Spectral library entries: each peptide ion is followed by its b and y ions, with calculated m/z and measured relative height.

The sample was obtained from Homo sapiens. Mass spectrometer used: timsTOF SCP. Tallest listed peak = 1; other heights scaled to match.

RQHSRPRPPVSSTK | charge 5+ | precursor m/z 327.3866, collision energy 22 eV
1. 248.160 <0.83> (y2+)
2. 335.193 <0.61> (y3+)
3. 358.203 <0.52> (y7++)
4. 422.225 <1.00> (y4+)
5. 422.226 <0.30> (b3+)
6. 459.760 <0.87> (b7++)
7. 509.258 <0.63> (b4+)
8. 521.293 <0.70> (y5+)
9. 562.830 <0.79> (y10++)
10. 606.346 <0.73> (y11++)

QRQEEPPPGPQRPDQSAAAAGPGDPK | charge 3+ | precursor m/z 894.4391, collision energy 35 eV
1. 244.166 <0.34> (y2+)
2. 671.311 <0.57> (b5+)
3. 806.895 <0.30> (b14++)
4. 1006.003 <1.00> (y21++)
5. 1020.996 <0.20> (b19++)
6. 1069.527 <0.15> (y12+)
7. 1085.025 <0.65> (b21++)
8. 1219.576 <0.56> (b24++)

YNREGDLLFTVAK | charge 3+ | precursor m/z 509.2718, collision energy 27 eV
1. 317.218 <0.92> (y3+)
2. 565.334 <0.62> (y5+)
3. 605.299 <0.69> (b10++)
4. 678.419 <0.67> (y6+)
5. 681.872 <1.00> (y12++)
6. 735.306 <0.99> (b6+)
7. 848.390 <0.67> (b7+)

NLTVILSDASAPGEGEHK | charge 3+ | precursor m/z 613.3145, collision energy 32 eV
1. 228.134 <0.55> (b2+)
2. 284.172 <0.87> (y2+)
3. 329.182 <0.71> (b3+)
4. 377.180 <1.00> (y7++)
5. 412.698 <0.67> (y8++)
6. 413.214 <0.71> (y3+)
7. 428.250 <0.75> (b4+)
8. 456.215 <0.69> (y9++)
9. 470.236 <0.59> (y4+)
10. 541.334 <0.29> (b5+)
11. 549.247 <0.72> (y11++)
12. 592.763 <0.67> (y12++)
13. 649.305 <0.60> (y13++)
14. 654.419 <0.31> (b6+)
15. 656.300 <0.31> (y6+)
16. 705.847 <0.06> (y14++)
17. 753.353 <0.85> (y7+)
18. 755.381 <0.52> (y15++)
19. 805.905 <0.65> (y16++)
20. 824.390 <0.29> (y8+)
21. 911.422 <0.58> (y9+)
22. 982.459 <0.35> (y10+)
23. 1085.584 <0.17> (b11+)
24. 1097.486 <0.79> (y11+)
25. 1184.518 <0.54> (y12+)
26. 1297.602 <0.47> (y13+)

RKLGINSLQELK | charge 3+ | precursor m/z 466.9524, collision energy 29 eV
1. 259.153 <0.52> (y4++)
2. 260.197 <0.39> (y2+)
3. 285.203 <0.26> (b2+)
4. 341.722 <0.73> (b6++)
5. 389.239 <0.85> (y3+)
6. 398.287 <0.28> (b3+)
7. 441.780 <0.51> (b8++)
8. 455.309 <0.57> (b4+)
9. 505.809 <0.07> (b9++)
10. 517.298 <1.00> (y4+)
11. 568.393 <0.68> (b5+)
12. 570.330 <0.49> (b10++)
13. 626.872 <0.61> (b11++)
14. 630.382 <0.32> (y5+)
15. 682.436 <0.29> (b6+)
16. 717.414 <0.51> (y6+)
17. 769.468 <0.27> (b7+)
18. 831.457 <0.44> (y7+)
19. 882.552 <0.26> (b8+)
20. 1010.611 <0.48> (b9+)

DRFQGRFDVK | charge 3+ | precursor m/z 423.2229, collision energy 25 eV
1. 246.181 <0.48> (y2+)
2. 272.135 <0.56> (b2+)
3. 361.203 <0.36> (y6++)
4. 380.696 <0.50> (b6++)
5. 419.204 <0.44> (b3+)
6. 454.230 <0.67> (b7++)
7. 508.277 <0.41> (y4+)
8. 511.744 <1.00> (b8++)
9. 547.262 <0.51> (b4+)
10. 561.278 <0.41> (b9++)
11. 604.284 <0.18> (b5+)
12. 996.526 <0.49> (y8+)

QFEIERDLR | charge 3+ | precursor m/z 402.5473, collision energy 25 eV
1. 280.169 <0.36> (y4++)
2. 288.203 <0.58> (y2+)
3. 344.690 <0.41> (y5++)
4. 401.233 <1.00> (y6++)
5. 402.206 <0.71> (b6++)
6. 403.230 <0.44> (y3+)
7. 459.719 <0.48> (b7++)
8. 465.754 <0.59> (y7++)
9. 516.261 <0.56> (b8++)
10. 518.261 <0.37> (b4+)
11. 539.288 <0.66> (y8++)
12. 559.331 <0.21> (y4+)
13. 647.304 <0.17> (b5+)

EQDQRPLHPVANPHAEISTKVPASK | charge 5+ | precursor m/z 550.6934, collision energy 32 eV
1. 234.145 <0.25> (y2+)
2. 305.182 <0.28> (y3+)
3. 373.135 <0.25> (b3+)
4. 377.678 <0.36> (b6++)
5. 402.235 <1.00> (y4+)
6. 409.243 <0.23> (y8++)
7. 465.785 <0.21> (y9++)
8. 501.303 <0.36> (y5+)
9. 502.749 <0.35> (b8++)
10. 551.275 <0.21> (b9++)
11. 565.824 <0.28> (y11++)
12. 600.810 <0.37> (b10++)
13. 629.398 <0.22> (y6+)
14. 634.354 <0.26> (y12++)
15. 636.328 <0.25> (b11++)
16. 657.295 <0.23> (b5+)
17. 682.880 <0.35> (y13++)
18. 693.350 <0.47> (b12++)
19. 730.446 <0.13> (y7+)
20. 741.876 <0.25> (b13++)
21. 775.420 <0.13> (y15++)
22. 810.406 <0.33> (b14++)
23. 817.478 <0.14> (y8+)
24. 824.954 <0.13> (y16++)
25. 845.924 <0.22> (b15++)
26. 867.432 <0.33> (b7+)
27. 873.481 <0.21> (y17++)
28. 910.445 <0.20> (b16++)
29. 930.562 <0.11> (y9+)
30. 1004.491 <0.12> (b8+)
31. 1010.503 <0.34> (b18++)

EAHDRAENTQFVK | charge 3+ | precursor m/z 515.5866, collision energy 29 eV
1. 246.181 <0.43> (y2+)
2. 338.146 <0.36> (b3+)
3. 340.659 <1.00> (b6++)
4. 393.250 <0.30> (y3+)
5. 405.180 <0.26> (b7++)
6. 462.202 <0.34> (b8++)
7. 512.726 <0.90> (b9++)
8. 521.308 <0.31> (y4+)
9. 546.793 <0.42> (y9++)
10. 576.755 <0.90> (b10++)
11. 604.307 <0.45> (y10++)
12. 609.274 <0.17> (b5+)
13. 622.356 <0.27> (y5+)
14. 650.289 <0.34> (b11++)
15. 672.836 <0.30> (y11++)
16. 680.311 <0.12> (b6+)
17. 708.355 <0.32> (y12++)
18. 736.399 <0.17> (y6+)
19. 809.354 <0.15> (b7+)
20. 923.397 <0.15> (b8+)
21. 1024.444 <0.09> (b9+)
22. 1152.503 <0.18> (b10+)

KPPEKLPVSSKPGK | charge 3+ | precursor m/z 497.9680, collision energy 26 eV
1. 301.187 <0.58> (y3+)
2. 395.745 <0.60> (b7++)
3. 400.237 <1.00> (y8++)
4. 445.279 <0.69> (b8++)
5. 452.250 <0.41> (b4+)
6. 520.827 <0.92> (y10++)
7. 532.311 <0.72> (b10++)
8. 580.345 <0.40> (b5+)
9. 585.348 <0.52> (y11++)
10. 603.346 <0.36> (y6+)
11. 633.874 <0.53> (y12++)
12. 682.401 <0.65> (y13++)
13. 693.429 <0.19> (b6+)
14. 702.414 <0.40> (y7+)
15. 799.467 <0.54> (y8+)

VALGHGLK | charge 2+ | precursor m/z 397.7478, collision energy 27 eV
1. 317.218 <0.30> (y3+)
2. 454.277 <0.39> (y4+)
3. 478.277 <0.22> (b5+)
4. 511.299 <0.61> (y5+)
5. 624.383 <0.52> (y6+)
6. 695.420 <1.00> (y7+)

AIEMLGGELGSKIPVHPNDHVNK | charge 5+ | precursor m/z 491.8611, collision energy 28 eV
1. 261.156 <0.77> (y2+)
2. 314.171 <1.00> (b3+)
3. 360.224 <0.72> (y3+)
4. 412.206 <0.44> (y7++)
5. 445.212 <0.35> (b4+)
6. 480.736 <0.90> (y8++)
7. 497.283 <0.47> (y4+)
8. 558.296 <0.76> (b5+)
9. 578.797 <0.71> (y10++)
10. 672.339 <0.23> (b7+)
11. 742.902 <0.68> (y13++)
12. 771.413 <0.75> (y14++)
13. 823.406 <0.20> (y7+)
14. 1059.533 <0.41> (y9+)
15. 1186.614 <0.05> (b12+)

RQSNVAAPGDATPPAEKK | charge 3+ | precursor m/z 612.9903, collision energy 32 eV
1. 404.250 <0.93> (y3+)
2. 486.242 <1.00> (b4+)
3. 555.793 <0.87> (y11++)
4. 585.310 <0.75> (b5+)
5. 633.315 <0.86> (b13++)
6. 656.347 <0.83> (b6+)
7. 669.393 <0.18> (y6+)
8. 727.385 <0.77> (b7+)
9. 770.441 <0.47> (y7+)
10. 956.505 <0.66> (y9+)
11. 1013.526 <0.59> (y10+)
12. 1110.579 <0.33> (y11+)
13. 1181.616 <0.42> (y12+)

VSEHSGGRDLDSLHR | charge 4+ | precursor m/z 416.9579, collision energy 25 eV
1. 312.178 <0.27> (y2+)
2. 316.150 <0.21> (b3+)
3. 425.262 <0.20> (y3+)
4. 453.209 <0.04> (b4+)
5. 463.210 <0.26> (b9++)
6. 512.294 <0.71> (y4+)
7. 534.781 <0.20> (y9++)
8. 563.292 <0.16> (y10++)
9. 577.265 <0.30> (b11++)
10. 606.808 <1.00> (y11++)
11. 620.781 <0.22> (b12++)
12. 627.321 <0.29> (y5+)
13. 675.337 <0.36> (y12++)
14. 677.323 <0.19> (b13++)
15. 740.405 <0.18> (y6+)
16. 855.432 <0.12> (y7+)
17. 925.412 <0.15> (b9+)